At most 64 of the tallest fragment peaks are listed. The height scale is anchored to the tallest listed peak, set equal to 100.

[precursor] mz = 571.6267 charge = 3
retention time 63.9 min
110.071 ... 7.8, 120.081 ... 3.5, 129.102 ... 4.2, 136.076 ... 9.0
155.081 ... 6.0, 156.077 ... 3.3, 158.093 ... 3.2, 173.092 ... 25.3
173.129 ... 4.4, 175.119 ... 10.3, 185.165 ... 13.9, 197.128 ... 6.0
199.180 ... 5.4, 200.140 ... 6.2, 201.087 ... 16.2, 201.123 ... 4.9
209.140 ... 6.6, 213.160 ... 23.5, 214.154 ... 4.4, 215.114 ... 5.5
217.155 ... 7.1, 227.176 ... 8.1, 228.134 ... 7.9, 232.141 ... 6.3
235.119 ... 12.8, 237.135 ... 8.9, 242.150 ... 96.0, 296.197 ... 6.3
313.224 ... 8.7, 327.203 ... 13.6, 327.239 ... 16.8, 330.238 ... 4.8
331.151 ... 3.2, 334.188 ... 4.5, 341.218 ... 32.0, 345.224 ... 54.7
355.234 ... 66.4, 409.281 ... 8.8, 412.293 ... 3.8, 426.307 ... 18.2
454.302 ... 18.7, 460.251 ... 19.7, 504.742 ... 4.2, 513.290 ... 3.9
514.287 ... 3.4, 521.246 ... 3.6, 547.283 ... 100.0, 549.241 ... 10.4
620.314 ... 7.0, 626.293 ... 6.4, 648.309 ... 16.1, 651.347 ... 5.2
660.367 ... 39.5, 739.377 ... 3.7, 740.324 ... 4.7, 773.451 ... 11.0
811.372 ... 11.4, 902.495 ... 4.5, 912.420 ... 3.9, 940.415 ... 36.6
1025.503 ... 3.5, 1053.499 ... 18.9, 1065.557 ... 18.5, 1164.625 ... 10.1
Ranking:
* AENPHVYELLSDLGR, probability 99%
Modified residues: none | Formula: C75H117N21O25 | Error: +3.1 ppm | Intensity explained: 57% | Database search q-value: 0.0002 | Stretches of unproven order: A1-E2, N3-P4
Peak labels:
Imm-H 110.071
Imm-Y 136.076
y1-17 158.093
a2 173.092
int. LS-28 173.129
y1 175.119
int. LL-28 199.180
b2 201.087
int. LS 201.123
int. HV-28 209.140
y2-17 215.114
int. LL 227.176
y2 232.141
int. PH 235.119
int. HV 237.135
int. PHV 334.188
y3 345.224
y4 460.251
a5 521.246
y5 547.283
b5 549.241
a6 620.314
int. PHVYE 626.293
b6 648.309
y11^2 651.347
y6 660.367
int. PHVYEL 739.377
y7 773.451
b7 811.372
y8 902.495
a8 912.420
b8 940.415
a9 1025.503
b9 1053.499
y9 1065.557
y10 1164.625

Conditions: The proteins had been digested by trypsin. Peptides were fragmented with HCD and the spectra were recorded on Orbitrap Exploris 480.